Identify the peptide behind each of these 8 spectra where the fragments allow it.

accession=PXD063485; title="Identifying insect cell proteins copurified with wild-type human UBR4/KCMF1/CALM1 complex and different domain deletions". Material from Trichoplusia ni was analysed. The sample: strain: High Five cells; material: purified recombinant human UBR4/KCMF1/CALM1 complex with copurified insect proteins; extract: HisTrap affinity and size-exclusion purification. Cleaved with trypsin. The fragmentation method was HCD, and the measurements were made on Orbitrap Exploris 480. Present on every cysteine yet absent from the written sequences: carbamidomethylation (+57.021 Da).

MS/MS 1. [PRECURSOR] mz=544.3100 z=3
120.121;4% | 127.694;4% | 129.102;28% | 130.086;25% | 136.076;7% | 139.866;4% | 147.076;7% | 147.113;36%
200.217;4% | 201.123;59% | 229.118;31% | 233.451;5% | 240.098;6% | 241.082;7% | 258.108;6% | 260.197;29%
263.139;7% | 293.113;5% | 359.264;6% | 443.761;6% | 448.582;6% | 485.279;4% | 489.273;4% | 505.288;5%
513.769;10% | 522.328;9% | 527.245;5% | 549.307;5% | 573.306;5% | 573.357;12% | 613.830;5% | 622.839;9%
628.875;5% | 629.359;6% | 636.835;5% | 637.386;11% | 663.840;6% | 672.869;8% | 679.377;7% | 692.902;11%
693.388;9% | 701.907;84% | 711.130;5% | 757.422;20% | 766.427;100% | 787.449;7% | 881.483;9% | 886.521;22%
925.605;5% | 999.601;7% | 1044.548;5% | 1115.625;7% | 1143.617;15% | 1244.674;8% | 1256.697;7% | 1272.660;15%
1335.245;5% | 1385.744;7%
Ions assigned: 147.11 [y1+ +K] | 260.20 [y2+ +I] | 359.26 [y3+ +V] | 522.33 [y4+ +Y] | 573.36 [y9++] | 637.39 [y10++ +Q] | 701.91 [y11++ +E] | 766.43 [y12++ +E] | 229.12 [b2+ +VE] | 1272.66 [b10+] | 636.84 [b10++] | 129.10 [y1-H2O+] | 130.09 [y1-NH3+] | 628.88 [y10-NH3++] | 692.90 [y11-H2O++] | 693.39 [y11-NH3++] | 757.42 [y12-H2O++] | 201.12 [a2+] | 240.10 [int. EQ-H2O] | 258.11 [int. EQ] | 263.14 [int. YV] | 293.11 [int. EY] | 787.45 [int. PRKLEY] | 136.08 [imm Y]
Suggested sequence: VEEQPRKLEYVIK
How sure: 99%
Mass error: -0.5 ppm | From protein: Cyclin-T-like (LOC113504303, A0A7E5WQB7) | Precursor neutral mass: 1629.908 Da

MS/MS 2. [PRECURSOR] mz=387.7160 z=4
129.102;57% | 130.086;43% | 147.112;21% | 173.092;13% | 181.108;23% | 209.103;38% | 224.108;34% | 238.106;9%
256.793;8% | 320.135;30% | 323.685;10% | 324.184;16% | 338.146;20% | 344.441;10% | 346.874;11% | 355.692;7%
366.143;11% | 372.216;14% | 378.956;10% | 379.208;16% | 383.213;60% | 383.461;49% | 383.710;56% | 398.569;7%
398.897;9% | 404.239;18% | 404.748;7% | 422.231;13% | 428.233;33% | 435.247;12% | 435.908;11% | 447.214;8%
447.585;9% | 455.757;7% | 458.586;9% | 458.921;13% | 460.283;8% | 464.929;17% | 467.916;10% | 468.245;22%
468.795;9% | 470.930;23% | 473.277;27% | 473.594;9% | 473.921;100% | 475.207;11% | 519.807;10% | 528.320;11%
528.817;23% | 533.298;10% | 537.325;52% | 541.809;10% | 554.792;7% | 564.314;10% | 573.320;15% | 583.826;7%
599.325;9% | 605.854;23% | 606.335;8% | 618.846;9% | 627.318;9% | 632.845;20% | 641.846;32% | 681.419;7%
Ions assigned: 147.11 [y1+ +K] | 681.42 [y5+] | 468.80 [y7++ +RV] | 537.33 [y8++ +H] | 605.85 [y9++ +H] | 404.24 [y9+++] | 470.93 [y11+++ +AE] | 209.10 [b2+ +HA] | 338.15 [b3+ +E] | 475.21 [b4+ +H] | 238.11 [b4++] | 256.79 [b6+++ +HR] | 554.79 [b9++ +VLQ] | 632.85 [b10++ +R] | 422.23 [b10+++] | 467.92 [b11+++ +H] | 129.10 [y1-H2O+] | 130.09 [y1-NH3+] | 460.28 [y7-NH3++] | 528.82 [y8-NH3++] | 320.14 [b3-H2O+] | 181.11 [a2+] | 383.21 [prec-H2O++++] | 383.46 [prec-NH3++++] | 383.71 [prec-NH3++++ 13C]
Suggested sequence: HAEHHRVLQRHK
How sure: 99%
Mass error: +0.5 ppm | From protein: Eukaryotic translation initiation factor 3 subunit A (LOC113502878, A0A7E5WI27) | Precursor neutral mass: 1546.835 Da

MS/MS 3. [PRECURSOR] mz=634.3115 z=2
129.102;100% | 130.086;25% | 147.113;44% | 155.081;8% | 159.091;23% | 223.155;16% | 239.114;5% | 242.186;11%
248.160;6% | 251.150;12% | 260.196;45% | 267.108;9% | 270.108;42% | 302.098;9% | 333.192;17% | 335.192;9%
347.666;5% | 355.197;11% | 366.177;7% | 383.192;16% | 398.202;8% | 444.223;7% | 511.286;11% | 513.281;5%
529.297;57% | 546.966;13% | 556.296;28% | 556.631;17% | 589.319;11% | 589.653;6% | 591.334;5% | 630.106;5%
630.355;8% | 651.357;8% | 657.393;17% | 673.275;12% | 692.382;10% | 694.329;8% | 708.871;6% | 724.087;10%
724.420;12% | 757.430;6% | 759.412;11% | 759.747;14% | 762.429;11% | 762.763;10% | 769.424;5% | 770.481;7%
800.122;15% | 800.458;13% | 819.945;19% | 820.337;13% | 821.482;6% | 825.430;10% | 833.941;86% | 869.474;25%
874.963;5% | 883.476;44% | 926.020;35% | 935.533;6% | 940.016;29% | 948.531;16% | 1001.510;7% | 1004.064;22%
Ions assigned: 147.11 [y1+ +K] | 248.16 [y2+ +T] | 335.19 [y3+ +S] | 1001.51 [y8+] | 267.11 [b2+ +HE] | 673.28 [b5+ +CFV] | 820.34 [b6+ +F] | 129.10 [y1-H2O+] | 130.09 [y1-NH3+] | 239.11 [a2+]
Suggested sequence: HECFVFISTK
How sure: 90%
Mass error: +1.4 ppm | From protein: PTB domain-containing adapter protein ced-6 isoform X1 (LOC113504275, A0A7E5WNI0) | Precursor neutral mass: 1266.608 Da

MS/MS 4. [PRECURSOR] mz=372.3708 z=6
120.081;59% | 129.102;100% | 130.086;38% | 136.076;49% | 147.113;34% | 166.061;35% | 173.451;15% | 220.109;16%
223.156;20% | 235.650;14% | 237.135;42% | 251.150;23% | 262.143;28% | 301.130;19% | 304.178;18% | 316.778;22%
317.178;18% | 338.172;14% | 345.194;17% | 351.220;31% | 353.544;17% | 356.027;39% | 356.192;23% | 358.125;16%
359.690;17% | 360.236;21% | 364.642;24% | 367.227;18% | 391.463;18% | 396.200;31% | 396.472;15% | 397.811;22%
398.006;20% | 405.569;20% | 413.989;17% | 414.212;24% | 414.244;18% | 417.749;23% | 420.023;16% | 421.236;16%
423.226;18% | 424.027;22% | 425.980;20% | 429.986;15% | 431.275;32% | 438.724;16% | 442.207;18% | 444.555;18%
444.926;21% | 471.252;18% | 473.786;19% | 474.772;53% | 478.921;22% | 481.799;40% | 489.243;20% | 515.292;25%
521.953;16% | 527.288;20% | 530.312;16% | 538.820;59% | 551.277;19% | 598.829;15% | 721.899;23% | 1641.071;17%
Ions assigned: 147.11 [y1+ +K] | 360.24 [y3+ +GR] | 431.28 [y7++] | 481.80 [y8++ +T] | 538.82 [y9++ +N] | 721.90 [y12++ +TQH] | 527.29 [y13+++ +H] | 237.14 [b2+ +VH] | 129.10 [y1-H2O+] | 130.09 [y1-NH3+] | 530.31 [y9-NH3++] | 414.21 [int. HIY] | 551.28 [int. HIYH] | 120.08 [imm F] | 136.08 [imm Y]
Suggested sequence: VHIYHHTQHNTFRVVGRK
How sure: 90%
Mass error: -0.7 ppm | From protein: Protein enabled (LOC113505047, A0A7E5WRE6) | Precursor neutral mass: 2228.181 Da

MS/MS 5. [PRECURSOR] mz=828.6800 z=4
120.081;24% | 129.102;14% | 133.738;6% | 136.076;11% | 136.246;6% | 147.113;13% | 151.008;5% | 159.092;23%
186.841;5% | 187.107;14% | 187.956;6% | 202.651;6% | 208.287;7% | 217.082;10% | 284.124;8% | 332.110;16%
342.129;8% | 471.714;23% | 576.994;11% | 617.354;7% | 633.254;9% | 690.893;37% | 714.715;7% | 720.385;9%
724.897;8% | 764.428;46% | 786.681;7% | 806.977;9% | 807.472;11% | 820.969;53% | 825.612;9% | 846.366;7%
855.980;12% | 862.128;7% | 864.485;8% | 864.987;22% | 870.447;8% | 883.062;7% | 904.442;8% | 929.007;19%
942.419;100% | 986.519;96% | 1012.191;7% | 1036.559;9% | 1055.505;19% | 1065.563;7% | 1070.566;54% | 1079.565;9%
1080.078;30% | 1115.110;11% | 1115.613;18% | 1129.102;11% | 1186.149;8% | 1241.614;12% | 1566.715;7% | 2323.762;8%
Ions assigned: 147.11 [y1+ +K] | 942.42 [y7+] | 471.71 [y7++] | 1055.51 [y8+ +L] | 1241.61 [y10+ +SV] | 617.35 [b10++] | 690.89 [b11++ +F] | 764.43 [b12++ +F] | 820.97 [b13++ +I] | 864.49 [b14++ +S] | 929.01 [b15++ +E] | 986.52 [b16++ +D] | 1079.57 [b18++ +VS] | 1129.10 [b19++ +V] | 129.10 [y1-H2O+] | 120.08 [b2-NH3++] | 1070.57 [b18-H2O++] | 187.11 [int. VS] | 217.08 [int. SE] | 332.11 [int. SED] | 342.13 [int. PDE] | 633.25 [int. PDEQY] | 136.08 [imm Y]
Suggested sequence: VRLFRSPYTIFFISEDVSVLPDEQYYK
How sure: 90%
Mass error: -0.2 ppm | From protein: Uncharacterized protein LOC113502904 (LOC113502904, A0A7E5WID5) | Precursor neutral mass: 3310.691 Da

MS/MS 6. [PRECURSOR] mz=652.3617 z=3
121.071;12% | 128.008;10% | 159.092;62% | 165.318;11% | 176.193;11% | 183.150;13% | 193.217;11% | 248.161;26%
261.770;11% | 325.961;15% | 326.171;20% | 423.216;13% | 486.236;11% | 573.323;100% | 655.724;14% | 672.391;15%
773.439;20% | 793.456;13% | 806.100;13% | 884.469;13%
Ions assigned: 248.16 [y2+ +TK] | 573.32 [y5+ +PLD] | 672.39 [y6+ +V] | 773.44 [y7+ +T] | 884.47 [y8-NH3+] | 326.17 [int. PLD] | 159.09 [imm W]
Suggested sequence: VSGPLMLVAWQTVPLDTK
How sure: 60%
Alternatives: another sequence or form (40%)
Precursor neutral mass: 1954.063 Da

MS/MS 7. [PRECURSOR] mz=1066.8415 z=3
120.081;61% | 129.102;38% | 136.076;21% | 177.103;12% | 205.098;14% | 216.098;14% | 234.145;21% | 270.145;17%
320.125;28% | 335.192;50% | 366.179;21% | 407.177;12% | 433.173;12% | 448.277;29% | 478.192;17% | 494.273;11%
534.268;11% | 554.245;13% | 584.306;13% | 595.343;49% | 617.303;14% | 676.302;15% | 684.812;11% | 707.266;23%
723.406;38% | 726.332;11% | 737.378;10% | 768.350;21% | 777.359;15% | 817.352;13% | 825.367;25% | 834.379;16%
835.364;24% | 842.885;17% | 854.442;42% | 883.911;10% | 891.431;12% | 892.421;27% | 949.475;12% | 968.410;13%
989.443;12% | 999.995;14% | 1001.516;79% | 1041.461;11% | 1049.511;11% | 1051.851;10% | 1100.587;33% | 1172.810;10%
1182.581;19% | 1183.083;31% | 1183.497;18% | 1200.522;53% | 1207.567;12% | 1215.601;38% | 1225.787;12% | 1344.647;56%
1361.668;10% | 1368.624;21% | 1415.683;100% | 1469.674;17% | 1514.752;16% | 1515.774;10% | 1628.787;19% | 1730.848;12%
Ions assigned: 234.15 [y2+ +SK] | 335.19 [y3+ +T] | 448.28 [y4+ +I] | 595.34 [y5+ +F] | 723.41 [y6+ +Q] | 854.44 [y7+ +M] | 1001.52 [y8+ +F] | 1100.59 [y9+ +V] | 1215.60 [y10+ +D] | 1344.65 [y11+ +E] | 1415.68 [y12+ +A] | 1514.75 [y13+ +V] | 1628.79 [y14+ +N] | 1000.00 [y18++] | 1182.58 [y22++] | 205.10 [b2+ +FG] | 320.13 [b3+ +D] | 478.19 [b5+ +SA] | 707.27 [b7+ +ND] | 835.36 [b8+ +K] | 989.44 [b10+ +PG] | 1200.52 [b12+ +PN] | 1368.62 [b14+ +PA] | 684.81 [b14++] | 1469.67 [b15+ +T] | 842.89 [b17++ +TN] | 892.42 [b18++ +V] | 129.10 [y1-H2O+] | 817.35 [b8-H2O+] | 1183.50 [b12-NH3+] | 676.30 [b14-NH3++] | 726.33 [b15-H2O++] | 777.36 [b16-NH3++] | 834.38 [b17-NH3++] | 883.91 [b18-NH3++] | 1041.46 [b21-NH3++] | 177.10 [a2+] | 216.10 [int. TN] | 270.15 [int. PAT] | 366.18 [int. PGPN] | 407.18 [int. FMQ] | 534.27 [int. PGPNPA] | 554.25 [int. FMQF] | 584.31 [int. PATTNV] | 120.08 [imm F] | 1183.08 [y22++ 13C]
Suggested sequence: FGDSANDKPGPNPATTNVAEDVFMQFITSK
How sure: 99%
Mass error: +1.6 ppm | From protein: Eukaryotic translation initiation factor 3 subunit G (LOC113494963, A0A7E5VLY5) | Precursor neutral mass: 3197.503 Da

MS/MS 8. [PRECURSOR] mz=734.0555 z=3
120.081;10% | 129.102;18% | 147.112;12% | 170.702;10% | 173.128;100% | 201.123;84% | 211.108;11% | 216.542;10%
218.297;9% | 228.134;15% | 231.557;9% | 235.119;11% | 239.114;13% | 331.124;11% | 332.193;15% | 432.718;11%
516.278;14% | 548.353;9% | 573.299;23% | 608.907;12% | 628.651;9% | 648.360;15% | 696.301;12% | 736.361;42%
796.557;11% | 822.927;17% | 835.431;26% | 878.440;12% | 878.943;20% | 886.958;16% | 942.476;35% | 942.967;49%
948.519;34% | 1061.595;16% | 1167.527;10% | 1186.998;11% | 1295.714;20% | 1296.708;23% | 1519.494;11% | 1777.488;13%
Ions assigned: 147.11 [y1+ +K] | 332.19 [y4+ +GAG] | 516.28 [y6+ +PS] | 573.30 [y7+ +G] | 736.36 [y8+ +Y] | 835.43 [y9+ +V] | 948.52 [y10+ +L] | 1061.60 [y11+ +L] | 1295.71 [y13+ +PH] | 648.36 [y13++] | 822.93 [y16++ +SDF] | 886.96 [y17++ +Q] | 201.12 [b2+ +SL] | 129.10 [y1-H2O+] | 878.44 [y17-NH3++] | 942.48 [y18-NH3++] | 173.13 [a2+] | 228.13 [int. VQ] | 235.12 [int. PH] | 331.12 [int. QSD] | 120.08 [imm F] | 878.94 [y17-NH3++ 13C] | 1296.71 [y13+ 13C]
Suggested sequence: SLVQQSDFPHLLVYGPSGAGK
How sure: 90%
Mass error: +5.6 ppm | From protein: Replication factor C subunit 3 (LOC113497908, A0A7E5VYU3) | Precursor neutral mass: 2199.145 Da